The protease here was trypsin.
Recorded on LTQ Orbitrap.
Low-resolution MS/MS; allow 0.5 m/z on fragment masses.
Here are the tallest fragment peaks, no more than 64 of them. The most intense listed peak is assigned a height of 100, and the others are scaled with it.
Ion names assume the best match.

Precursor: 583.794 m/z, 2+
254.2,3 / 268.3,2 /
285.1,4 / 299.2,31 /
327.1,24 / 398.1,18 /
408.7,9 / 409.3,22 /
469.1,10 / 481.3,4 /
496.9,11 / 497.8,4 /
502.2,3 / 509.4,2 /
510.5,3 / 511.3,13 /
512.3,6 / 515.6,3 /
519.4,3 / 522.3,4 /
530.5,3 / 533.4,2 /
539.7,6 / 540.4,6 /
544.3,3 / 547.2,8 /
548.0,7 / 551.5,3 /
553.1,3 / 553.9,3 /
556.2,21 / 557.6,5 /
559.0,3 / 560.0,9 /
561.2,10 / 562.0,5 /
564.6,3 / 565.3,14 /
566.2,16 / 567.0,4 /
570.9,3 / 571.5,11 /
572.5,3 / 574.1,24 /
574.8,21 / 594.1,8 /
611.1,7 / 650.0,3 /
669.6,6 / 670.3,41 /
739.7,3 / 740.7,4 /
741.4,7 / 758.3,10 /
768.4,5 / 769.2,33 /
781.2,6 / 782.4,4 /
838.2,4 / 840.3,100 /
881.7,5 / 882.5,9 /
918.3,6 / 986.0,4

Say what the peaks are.
| m/z | ion |
|---|---|
| 840.3 | y7 |
| 670.3 | y5 |
| 769.2 | y6 |
| 299.2 | a2 |
| 327.1 | b2 |
| 409.3 | y3 |
| 556.2 | y4 |
| 574.8 | precursor-H2O++ |
| 398.1 | b3 |
| 758.3 | b6 |
| 594.1 | b5-NH3 |
| 741.4 | b6-NH3 |
| 611.1 | b5 |
| 838.2 | b7-NH3 |

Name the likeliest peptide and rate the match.
- YYAVNFPMR[Label:13C(6)] | 99%

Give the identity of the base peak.
The signal at m/z 840.3 corresponds to y7, namely the last 7 residues (AVNFPMR), charge 1+.

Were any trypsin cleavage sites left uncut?
No missed cleavages.

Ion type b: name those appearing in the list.
b2, b3, b5 and b6.